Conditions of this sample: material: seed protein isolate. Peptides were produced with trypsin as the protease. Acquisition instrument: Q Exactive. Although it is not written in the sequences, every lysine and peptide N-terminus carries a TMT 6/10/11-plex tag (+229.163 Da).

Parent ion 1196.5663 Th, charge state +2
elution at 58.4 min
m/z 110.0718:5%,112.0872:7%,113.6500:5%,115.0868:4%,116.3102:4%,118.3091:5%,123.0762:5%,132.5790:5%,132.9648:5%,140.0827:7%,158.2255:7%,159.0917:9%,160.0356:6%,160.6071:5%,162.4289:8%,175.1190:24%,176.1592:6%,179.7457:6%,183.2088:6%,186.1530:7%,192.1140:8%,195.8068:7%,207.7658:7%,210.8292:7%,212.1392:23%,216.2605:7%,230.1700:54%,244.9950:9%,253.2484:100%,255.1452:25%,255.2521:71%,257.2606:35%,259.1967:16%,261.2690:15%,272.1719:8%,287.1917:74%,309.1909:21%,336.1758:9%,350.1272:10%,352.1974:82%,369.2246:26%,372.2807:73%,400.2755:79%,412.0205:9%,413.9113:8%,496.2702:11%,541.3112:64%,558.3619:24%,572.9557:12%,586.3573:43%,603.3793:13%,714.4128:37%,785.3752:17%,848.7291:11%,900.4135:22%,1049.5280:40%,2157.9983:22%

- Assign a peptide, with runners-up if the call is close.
  GIWQYGDIQSDDEDTAPPR
Match probability: 0.99

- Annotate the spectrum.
  352.20 is y3-NH3 | 400.28 is b2 | 287.19 is b1 | 372.28 is a2 | 541.31 is y5 | 230.17 is whole tag | 586.36 is b3 | 1049.53 is b7 | 714.41 is b4 | 369.22 is y3 | 255.15 is y2-NH3 | 558.36 is a3 | 175.12 is y1 | 900.41 is y8 | 785.38 is y7 | 259.20 is a1 | 159.09 is immonium W | 272.17 is y2 | 112.09 is immonium R-NH3

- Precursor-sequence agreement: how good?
  We calculate m/z 1196.5664, so the error is -0.1 ppm.